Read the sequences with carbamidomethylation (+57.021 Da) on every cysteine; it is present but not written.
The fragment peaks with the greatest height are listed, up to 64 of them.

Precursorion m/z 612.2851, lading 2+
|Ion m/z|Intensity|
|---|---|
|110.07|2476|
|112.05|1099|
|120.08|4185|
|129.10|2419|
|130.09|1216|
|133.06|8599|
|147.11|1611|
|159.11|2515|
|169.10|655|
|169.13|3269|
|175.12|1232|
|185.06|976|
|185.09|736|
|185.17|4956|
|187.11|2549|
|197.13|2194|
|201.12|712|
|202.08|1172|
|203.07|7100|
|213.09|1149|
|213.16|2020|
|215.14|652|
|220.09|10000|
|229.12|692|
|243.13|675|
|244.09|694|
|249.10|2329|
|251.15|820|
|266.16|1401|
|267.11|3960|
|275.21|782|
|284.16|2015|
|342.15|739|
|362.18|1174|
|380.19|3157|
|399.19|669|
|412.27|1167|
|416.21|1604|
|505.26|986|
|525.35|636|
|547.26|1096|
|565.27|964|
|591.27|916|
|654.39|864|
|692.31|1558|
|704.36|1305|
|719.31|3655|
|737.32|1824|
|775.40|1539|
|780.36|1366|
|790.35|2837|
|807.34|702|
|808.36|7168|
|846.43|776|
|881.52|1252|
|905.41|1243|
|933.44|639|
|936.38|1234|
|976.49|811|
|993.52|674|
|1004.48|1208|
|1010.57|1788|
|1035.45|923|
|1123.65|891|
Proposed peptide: EHIGQGDAPVSN
Assignment confidence: very high, 99%
PTMs: none
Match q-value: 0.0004
Observed mass: 1222.556 Da
Order not shown by the fragments: E1-H2, G4-Q5, G6-D7
Peak annotations: 110.07 is imm. H, 133.06 is y_1, 159.11 is internal-VS-CO, 169.10 is internal-AP, 169.13 is internal-PV-CO, 187.11 is internal-VS, 197.13 is internal-PV, 202.08 is y_2-H2O, 203.07 is y_2-NH3, 220.09 is y_2, 244.09 is internal-GDA, 249.10 is b_2-H2O, 251.15 is internal-HI, 267.11 is b_2, 284.16 is internal-PVS, 362.18 is b_3-H2O, 380.19 is b_3, 399.19 is y_4-NH3, 416.21 is y_4, 547.26 is b_5-H2O, 565.27 is b_5, 719.31 is b_7-H2O, 737.32 is b_7, 780.36 is a_8, 790.35 is b_8-H2O, 808.36 is b_8, 905.41 is b_9, 976.49 is a_10, 1004.48 is b_10

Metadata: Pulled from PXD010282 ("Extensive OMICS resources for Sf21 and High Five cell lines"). The study covers Spodoptera frugiperda and Trichoplusia ni. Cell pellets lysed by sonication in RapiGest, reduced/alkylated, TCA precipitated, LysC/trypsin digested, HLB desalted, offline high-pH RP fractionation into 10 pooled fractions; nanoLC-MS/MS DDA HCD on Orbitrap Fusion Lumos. Conditions of this sample: strain: Sf21; material: cells; extract: tryptic peptides, high pH reversed-phase prefractionated; method: MaxQuant Andromeda peak list, HCD FTMS. Digest: trypsin. Charge deconvolution was applied to those fragments whose charge was readable.